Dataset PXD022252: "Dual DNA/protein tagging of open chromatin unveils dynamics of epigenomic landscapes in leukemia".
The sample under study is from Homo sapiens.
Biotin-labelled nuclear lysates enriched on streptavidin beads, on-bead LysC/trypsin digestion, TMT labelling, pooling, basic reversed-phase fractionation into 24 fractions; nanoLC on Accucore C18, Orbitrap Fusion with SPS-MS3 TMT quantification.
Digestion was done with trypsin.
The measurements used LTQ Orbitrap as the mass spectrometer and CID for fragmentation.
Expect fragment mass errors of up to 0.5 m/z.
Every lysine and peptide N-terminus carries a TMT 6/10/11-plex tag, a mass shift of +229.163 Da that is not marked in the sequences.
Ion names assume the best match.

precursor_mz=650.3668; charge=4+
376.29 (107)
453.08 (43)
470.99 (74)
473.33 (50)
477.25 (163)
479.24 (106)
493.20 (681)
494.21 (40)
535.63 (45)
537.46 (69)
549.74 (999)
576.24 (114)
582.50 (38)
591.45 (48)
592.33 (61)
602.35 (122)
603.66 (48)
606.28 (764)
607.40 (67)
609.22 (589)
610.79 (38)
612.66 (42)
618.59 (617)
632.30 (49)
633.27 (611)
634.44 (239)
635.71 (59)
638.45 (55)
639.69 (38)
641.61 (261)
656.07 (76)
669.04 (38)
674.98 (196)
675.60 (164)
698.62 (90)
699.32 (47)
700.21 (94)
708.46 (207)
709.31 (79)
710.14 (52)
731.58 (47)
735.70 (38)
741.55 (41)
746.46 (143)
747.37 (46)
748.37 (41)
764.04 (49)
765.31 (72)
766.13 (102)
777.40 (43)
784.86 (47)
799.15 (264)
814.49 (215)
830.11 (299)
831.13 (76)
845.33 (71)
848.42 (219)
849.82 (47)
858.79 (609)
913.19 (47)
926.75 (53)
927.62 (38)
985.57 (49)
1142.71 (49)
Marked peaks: y1+ 376.29; y2+ 477.25; y3+ 576.24; y15+++ 609.22; b15+++ 618.59; y4+ 633.27; y4+ 13C 634.44; b17+++ 674.98; y11++ or y18-H2O+++ 698.62; b11-H2O++ or b11-NH3++ 700.21; y5+ 746.46; y5+ 13C 747.37; b12++ 765.31; b6-NH3+ 814.49; b13++ 830.11; b14++ 858.79; y15++ 913.19
Possible sequences:
* RTGETGIEETILEGHLGVTK | confident, 99%
Modifications: only the fixed ones
Elemental formula: C107[13C]8H194N28[15N]2O37
Error: -1.9 ppm
Matched intensity: 43%
Cleavages seen: 9 of 19
Protein: Ubiquitin carboxyl-terminal hydrolase 9X (USP9X, Q93008)
Protein positions: 1416-1435